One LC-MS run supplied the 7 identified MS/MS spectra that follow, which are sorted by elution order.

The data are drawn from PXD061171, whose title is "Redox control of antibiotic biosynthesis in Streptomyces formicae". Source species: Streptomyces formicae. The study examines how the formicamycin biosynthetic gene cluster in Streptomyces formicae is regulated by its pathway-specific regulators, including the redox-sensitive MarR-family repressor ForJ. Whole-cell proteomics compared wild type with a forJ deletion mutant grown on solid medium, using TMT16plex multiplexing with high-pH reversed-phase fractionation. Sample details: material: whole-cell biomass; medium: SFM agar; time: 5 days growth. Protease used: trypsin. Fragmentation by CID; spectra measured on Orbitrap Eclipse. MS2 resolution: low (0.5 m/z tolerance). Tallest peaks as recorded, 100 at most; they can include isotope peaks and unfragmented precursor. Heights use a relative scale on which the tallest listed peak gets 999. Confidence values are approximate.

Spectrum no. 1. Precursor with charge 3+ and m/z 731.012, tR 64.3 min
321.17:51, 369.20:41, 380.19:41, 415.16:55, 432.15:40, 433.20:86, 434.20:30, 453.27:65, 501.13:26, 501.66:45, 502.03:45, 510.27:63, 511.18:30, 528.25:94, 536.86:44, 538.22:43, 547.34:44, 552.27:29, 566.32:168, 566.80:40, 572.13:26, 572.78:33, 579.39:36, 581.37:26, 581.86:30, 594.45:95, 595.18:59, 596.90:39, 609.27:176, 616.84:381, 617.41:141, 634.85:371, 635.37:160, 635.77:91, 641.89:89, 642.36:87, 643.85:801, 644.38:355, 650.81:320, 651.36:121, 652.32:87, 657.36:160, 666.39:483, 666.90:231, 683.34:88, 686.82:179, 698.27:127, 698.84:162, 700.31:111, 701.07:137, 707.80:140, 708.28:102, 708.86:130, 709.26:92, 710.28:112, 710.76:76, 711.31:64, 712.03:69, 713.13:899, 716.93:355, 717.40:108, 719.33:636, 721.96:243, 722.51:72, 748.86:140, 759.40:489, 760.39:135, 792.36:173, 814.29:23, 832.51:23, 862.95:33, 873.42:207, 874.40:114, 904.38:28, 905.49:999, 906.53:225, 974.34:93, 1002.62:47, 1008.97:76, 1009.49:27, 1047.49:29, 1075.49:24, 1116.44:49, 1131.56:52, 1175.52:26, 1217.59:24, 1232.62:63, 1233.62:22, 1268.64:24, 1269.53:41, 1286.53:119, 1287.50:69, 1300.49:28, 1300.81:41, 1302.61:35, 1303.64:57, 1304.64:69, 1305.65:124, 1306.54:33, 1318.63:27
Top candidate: (+304.21)-ENEDLPNTTNPDDWAR
How sure: 0.99
Modified residues: a TMTpro tag on the N-terminus
Organism: Streptomyces formicae
Annotation: 432.15 is y3 | 547.34 is y4 | 609.27 is b8++ | 634.85 is y11-H2O++ | 643.85 is y11++ | 650.81 is b9-H2O++ | 700.31 is y12++ | 716.93 is b10++ | 759.40 is y6 | 760.39 is y6 13C | 792.36 is b4 | 873.42 is y7 | 874.40 is y7 13C | 905.49 is b5 | 906.53 is b5 13C | 974.34 is y8 | 1002.62 is b6 | 1075.49 is y9 | 1116.44 is b7 | 1217.59 is b8 | 1286.53 is y11 | 1287.50 is y11 13C | 1318.63 is b9

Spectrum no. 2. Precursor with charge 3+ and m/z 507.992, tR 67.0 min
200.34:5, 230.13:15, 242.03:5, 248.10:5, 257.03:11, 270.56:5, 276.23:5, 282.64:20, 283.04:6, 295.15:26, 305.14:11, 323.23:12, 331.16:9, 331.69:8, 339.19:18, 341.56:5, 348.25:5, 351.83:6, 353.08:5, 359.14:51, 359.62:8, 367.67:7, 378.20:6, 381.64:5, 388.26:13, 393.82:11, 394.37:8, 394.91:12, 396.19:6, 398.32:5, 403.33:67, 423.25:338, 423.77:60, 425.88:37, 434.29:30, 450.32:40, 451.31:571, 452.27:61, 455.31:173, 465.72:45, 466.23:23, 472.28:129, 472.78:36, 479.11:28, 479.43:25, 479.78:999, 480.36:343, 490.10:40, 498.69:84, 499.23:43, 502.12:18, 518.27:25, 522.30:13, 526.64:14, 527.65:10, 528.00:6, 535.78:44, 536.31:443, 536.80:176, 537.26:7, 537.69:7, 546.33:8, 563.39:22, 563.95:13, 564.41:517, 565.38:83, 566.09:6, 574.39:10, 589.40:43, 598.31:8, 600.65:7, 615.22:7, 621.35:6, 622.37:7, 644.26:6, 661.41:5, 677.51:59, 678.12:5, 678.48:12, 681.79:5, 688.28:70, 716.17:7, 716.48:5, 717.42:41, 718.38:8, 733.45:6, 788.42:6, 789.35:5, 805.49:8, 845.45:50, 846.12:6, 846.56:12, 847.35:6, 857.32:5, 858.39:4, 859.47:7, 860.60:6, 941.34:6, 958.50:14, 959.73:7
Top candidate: (+304.21)-NVAQQLIK(+304.21)
How sure: 0.99
Modified residues: a TMTpro tag on the N-terminus and a TMTpro tag on K8
Organism: Streptomyces formicae
Annotation: 359.14 is b4++ | 403.33 is y4++ | 423.25 is b5++ | 434.29 is y1-NH3 | 451.31 is y1 | 452.27 is y1 13C | 479.78 is b6++ | 518.27 is b2 | 536.31 is b7++ | 564.41 is y2 | 565.38 is y2 13C | 589.40 is b3 | 677.51 is y3 | 717.42 is b4 | 718.38 is b4 13C | 845.45 is b5

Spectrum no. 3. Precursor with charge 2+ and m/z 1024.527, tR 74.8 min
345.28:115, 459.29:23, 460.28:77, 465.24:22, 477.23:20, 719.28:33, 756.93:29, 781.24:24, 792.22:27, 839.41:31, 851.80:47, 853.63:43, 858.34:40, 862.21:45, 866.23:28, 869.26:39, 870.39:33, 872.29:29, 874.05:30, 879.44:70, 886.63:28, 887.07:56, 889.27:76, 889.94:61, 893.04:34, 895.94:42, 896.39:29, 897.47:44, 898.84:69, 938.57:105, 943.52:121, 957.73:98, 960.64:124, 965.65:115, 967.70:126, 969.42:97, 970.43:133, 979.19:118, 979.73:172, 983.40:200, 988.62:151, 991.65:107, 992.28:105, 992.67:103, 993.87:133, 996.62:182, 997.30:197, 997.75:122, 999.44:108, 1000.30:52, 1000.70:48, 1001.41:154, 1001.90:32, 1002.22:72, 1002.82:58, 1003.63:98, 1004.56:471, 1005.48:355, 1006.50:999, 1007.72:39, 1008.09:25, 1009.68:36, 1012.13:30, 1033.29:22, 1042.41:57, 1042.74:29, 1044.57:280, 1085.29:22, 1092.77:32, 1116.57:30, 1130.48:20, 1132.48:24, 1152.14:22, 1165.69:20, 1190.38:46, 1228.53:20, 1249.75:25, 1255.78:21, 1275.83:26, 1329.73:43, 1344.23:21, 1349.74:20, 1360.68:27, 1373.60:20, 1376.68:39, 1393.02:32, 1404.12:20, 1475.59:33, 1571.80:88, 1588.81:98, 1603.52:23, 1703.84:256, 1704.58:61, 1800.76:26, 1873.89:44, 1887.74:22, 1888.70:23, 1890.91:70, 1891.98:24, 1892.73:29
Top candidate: (+304.21)-GDELGLDGEGEVIDGLR
How sure: 0.99
Modified residues: a TMTpro tag on the N-terminus
Organism: Streptomyces formicae
Annotation: 345.28 is y3 | 459.29 is b2-H2O | 460.28 is y4 | 477.23 is b2 | 719.28 is b4 | 969.42 is y9-H2O | 970.43 is y9-NH3 | 1004.56 is b7 | 1005.48 is b7 13C | 1044.57 is y10 | 1329.73 is y13 | 1376.68 is b11 | 1475.59 is b12 | 1571.80 is y15 | 1588.81 is b13 | 1703.84 is b14 | 1873.89 is b16

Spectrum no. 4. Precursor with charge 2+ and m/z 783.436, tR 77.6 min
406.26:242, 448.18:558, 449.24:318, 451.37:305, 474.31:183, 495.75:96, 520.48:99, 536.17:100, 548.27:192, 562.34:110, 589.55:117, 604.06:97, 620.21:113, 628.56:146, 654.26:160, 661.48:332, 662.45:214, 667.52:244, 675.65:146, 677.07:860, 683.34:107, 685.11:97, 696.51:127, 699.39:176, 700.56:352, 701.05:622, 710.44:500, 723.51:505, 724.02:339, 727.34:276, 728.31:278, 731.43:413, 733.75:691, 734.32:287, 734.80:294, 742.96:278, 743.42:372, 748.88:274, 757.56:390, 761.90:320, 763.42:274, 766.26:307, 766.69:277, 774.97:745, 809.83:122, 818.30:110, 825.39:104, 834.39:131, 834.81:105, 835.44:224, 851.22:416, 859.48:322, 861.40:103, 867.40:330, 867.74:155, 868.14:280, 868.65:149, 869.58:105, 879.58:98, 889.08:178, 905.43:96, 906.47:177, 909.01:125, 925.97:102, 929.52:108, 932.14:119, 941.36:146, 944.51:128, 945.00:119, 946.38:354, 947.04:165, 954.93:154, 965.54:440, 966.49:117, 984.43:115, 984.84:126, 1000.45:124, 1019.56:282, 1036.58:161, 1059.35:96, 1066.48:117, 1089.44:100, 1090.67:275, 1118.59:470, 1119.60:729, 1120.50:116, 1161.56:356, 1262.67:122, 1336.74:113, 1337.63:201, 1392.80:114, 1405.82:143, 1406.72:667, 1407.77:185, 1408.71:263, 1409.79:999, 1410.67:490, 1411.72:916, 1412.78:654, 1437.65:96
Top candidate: (+304.21)-TAALATLGDLC(+57.02)R
How sure: 0.90
Modified residues: a TMTpro tag on the N-terminus and carbamidomethylation on C11
Organism: Streptomyces formicae
Annotation: 406.26 is b1 | 448.18 is y3 | 548.27 is b3 | 620.21 is y5 | 661.48 is b4 | 834.39 is y7 | 905.43 is y8 | 946.38 is b7 | 1089.44 is y10 | 1118.59 is b9

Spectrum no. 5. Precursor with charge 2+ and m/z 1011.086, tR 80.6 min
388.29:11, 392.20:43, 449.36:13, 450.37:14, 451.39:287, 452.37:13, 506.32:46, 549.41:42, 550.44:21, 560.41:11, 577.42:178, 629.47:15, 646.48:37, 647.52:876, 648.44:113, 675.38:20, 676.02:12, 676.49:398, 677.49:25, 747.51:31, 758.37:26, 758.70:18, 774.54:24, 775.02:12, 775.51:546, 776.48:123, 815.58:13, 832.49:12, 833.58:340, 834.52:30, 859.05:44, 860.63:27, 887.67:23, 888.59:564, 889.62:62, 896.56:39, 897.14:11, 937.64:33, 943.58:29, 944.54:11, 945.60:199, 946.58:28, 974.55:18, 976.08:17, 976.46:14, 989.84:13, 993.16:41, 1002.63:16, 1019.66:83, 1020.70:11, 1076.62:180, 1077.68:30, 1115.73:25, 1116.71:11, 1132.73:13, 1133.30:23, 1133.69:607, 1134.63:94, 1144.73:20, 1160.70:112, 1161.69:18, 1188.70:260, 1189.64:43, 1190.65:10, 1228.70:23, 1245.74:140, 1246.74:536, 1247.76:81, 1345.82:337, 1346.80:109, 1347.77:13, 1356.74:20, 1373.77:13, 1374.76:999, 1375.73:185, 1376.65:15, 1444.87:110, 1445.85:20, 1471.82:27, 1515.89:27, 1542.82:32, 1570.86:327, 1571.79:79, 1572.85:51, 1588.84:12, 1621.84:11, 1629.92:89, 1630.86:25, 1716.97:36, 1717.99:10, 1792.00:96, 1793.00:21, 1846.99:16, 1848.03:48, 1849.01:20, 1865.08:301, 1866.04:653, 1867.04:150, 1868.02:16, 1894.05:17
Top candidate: (+304.21)-SGGAVVLGGWGEPVK(+304.21)
How sure: 0.99
Modified residues: a TMTpro tag on the N-terminus and a TMTpro tag on K15
Organism: Streptomyces formicae
Annotation: 392.20 is b1 | 451.39 is y1 | 452.37 is y1 13C | 506.32 is b3 | 549.41 is a4 | 550.44 is y2 | 577.42 is b4 | 647.52 is y3 | 676.49 is b5 | 677.49 is b5 13C | 747.51 is a6 | 775.51 is b6 | 776.48 is y4 | 833.58 is y5 | 834.52 is y5 13C | 860.63 is a7 | 888.59 is b7 | 889.62 is b7 13C | 945.60 is b8 | 946.58 is b8 13C | 1019.66 is y6 | 1020.70 is y6 13C | 1076.62 is y7 | 1077.68 is y7 13C | 1115.73 is y8-H2O | 1133.69 is y8 | 1134.63 is y8 13C | 1160.70 is a10 | 1188.70 is b10 | 1189.64 is b10 13C | 1228.70 is y9-H2O | 1245.74 is b11 | 1246.74 is y9 | 1247.76 is y9 13C | 1345.82 is y10 | 1346.80 is y10 13C | 1374.76 is b12 | 1375.73 is b12 13C | 1444.87 is y11 | 1445.85 is y11 13C | 1471.82 is b13 | 1515.89 is y12 | 1542.82 is a14 | 1570.86 is b14 | 1571.79 is b14 13C | 1629.92 is y14 | 1630.86 is y14 13C

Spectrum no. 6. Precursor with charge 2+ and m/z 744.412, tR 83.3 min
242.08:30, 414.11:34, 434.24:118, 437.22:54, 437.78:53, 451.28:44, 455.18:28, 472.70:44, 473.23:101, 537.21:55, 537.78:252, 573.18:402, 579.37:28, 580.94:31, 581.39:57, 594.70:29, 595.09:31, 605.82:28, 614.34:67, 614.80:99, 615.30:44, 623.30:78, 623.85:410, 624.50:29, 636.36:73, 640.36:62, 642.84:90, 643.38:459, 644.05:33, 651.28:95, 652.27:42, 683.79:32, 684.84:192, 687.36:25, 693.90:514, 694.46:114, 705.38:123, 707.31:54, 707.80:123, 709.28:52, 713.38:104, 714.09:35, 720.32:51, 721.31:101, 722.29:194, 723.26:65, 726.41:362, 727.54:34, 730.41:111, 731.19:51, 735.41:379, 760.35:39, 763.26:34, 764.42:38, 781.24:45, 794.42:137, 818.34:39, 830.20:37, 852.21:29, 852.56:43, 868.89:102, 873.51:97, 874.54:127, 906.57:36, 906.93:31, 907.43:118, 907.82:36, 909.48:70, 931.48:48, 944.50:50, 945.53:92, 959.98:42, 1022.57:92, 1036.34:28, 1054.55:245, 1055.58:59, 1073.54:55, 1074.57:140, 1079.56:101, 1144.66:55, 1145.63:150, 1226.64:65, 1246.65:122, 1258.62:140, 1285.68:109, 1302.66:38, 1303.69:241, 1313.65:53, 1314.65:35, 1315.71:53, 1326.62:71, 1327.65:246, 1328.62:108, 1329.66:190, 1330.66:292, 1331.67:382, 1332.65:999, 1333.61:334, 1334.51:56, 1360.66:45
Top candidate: (+304.21)-EFLSAGLGFSR
How sure: 0.90
Modified residues: a TMTpro tag on the N-terminus
Organism: Streptomyces formicae
Annotation: 434.24 is b1 | 579.37 is y5 | 581.39 is b2 | 636.36 is y6 | 694.46 is b3 | 707.31 is y7 | 735.41 is p-H2O++ | 794.42 is y8 | 852.56 is b5 | 907.43 is y9 | 909.48 is b6 | 1022.57 is b7 | 1054.55 is y10 | 1055.58 is y10 13C | 1079.56 is b8 | 1226.64 is b9 | 1285.68 is a10 | 1313.65 is b10 | 1314.65 is b10 13C

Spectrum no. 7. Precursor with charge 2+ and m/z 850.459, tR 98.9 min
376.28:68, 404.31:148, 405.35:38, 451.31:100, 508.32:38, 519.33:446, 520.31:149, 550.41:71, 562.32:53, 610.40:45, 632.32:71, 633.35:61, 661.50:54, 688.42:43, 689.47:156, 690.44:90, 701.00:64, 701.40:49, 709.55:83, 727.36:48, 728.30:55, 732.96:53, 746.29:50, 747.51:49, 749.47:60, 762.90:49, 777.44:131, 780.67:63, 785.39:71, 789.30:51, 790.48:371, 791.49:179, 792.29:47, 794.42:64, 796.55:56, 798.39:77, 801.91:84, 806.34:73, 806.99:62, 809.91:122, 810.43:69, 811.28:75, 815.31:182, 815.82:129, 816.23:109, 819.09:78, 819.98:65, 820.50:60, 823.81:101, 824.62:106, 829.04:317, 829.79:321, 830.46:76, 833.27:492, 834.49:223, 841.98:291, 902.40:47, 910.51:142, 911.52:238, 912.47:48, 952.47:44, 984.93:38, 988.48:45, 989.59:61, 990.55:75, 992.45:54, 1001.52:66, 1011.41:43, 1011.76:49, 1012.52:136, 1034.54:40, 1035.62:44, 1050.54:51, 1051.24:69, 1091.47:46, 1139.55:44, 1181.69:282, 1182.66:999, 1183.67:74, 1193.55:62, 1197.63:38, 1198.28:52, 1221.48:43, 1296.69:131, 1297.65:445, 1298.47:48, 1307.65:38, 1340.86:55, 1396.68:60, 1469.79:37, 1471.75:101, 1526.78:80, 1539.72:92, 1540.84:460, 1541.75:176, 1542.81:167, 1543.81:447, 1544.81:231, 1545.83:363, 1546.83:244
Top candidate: (+304.21)-VDGLTPFGTFWR
How sure: 0.90
Modified residues: a TMTpro tag on the N-terminus
Annotation: 376.28 is a1 | 404.31 is b1 | 405.35 is b1 13C | 508.32 is y3 | 519.33 is b2 | 520.31 is b2 13C | 661.50 is a4 | 689.47 is b4 | 690.44 is b4 13C | 790.48 is b5 | 791.49 is b5 13C | 910.51 is y7 | 1034.54 is b7 | 1181.69 is y10 | 1296.69 is y11